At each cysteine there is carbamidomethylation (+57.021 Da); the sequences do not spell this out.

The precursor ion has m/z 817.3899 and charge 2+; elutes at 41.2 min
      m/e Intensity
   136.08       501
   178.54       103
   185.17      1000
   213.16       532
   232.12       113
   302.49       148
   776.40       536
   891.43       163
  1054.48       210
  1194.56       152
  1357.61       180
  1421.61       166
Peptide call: VIYGM[Oxidation]YDGGFRPDK
Confidence in the match: highly likely, 90%
Elemental formula: C74H108N18O22S; Error: +2.8 ppm; Explained intensity: 86%; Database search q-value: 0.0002; Measured neutral mass: 1632.765 Da; Order not shown by the fragments: V1-I2, Y3-M5, G8-K14
Fragment ions: y7 776.40, y8 891.43, y9 1054.48, y12 1421.61, b2 213.16, y12-CH4SO 1357.61, a2 185.17, imm(Y) 136.08

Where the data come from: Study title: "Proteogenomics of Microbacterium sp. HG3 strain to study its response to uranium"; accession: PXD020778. The specimen is from Microbacterium sp. Conditions of this sample: strain: HG3. Cleaved with trypsin. Instrument used: Q Exactive HF.